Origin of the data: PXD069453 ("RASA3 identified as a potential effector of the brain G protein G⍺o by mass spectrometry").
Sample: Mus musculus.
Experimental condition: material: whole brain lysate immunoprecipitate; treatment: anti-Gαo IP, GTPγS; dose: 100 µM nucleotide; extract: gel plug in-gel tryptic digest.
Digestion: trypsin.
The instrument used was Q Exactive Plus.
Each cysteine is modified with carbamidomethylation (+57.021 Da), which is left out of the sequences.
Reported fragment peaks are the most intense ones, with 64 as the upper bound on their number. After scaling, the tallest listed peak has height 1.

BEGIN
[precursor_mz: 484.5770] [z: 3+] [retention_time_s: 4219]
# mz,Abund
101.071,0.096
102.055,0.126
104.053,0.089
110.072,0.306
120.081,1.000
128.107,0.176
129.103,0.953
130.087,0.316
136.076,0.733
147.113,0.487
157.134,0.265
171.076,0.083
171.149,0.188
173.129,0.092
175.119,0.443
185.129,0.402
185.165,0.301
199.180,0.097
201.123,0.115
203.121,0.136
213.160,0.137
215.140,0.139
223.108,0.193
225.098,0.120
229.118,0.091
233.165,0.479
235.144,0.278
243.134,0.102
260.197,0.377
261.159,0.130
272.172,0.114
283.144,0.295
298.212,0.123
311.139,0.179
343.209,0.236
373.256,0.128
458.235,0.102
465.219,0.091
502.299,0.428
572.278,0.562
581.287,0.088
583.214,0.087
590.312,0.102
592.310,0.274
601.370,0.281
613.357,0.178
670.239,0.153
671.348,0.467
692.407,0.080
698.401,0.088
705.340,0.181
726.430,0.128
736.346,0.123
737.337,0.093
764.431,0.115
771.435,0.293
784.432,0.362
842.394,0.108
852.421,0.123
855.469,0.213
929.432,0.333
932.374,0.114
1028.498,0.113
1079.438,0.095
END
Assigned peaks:
- Imm-Q, 101.07
- Imm-H, 110.07
- Imm-F, 120.08
- y1-H2O, 129.10
- y1-NH3, 130.09
- Imm-Y, 136.08
- y1, 147.11
- a2, 233.17
- y2, 260.20
- b2, 261.16
- y8^2+, 465.22
- y5, 590.31
- b5-H2O, 592.31
- y6, 705.34
- y7, 842.39
- y8, 929.43
- y9, 1028.50
Best hit: IFYVSHDSQDLK
Confidence: 0.99
Mods: none
Formula: C66H98N16O21
Calculated mass: 1450.7092 Da
Precursor error: -0.1 ppm
Intensity explained: 41%
Bond coverage: 8 of 11
Protein match: Carboxyl-terminal PDZ ligand of neuronal nitric oxide synthase protein (Nos1ap, Q9D3A8)
Protein's organism: Mus musculus
Precursor neutral mass: 1450.709 Da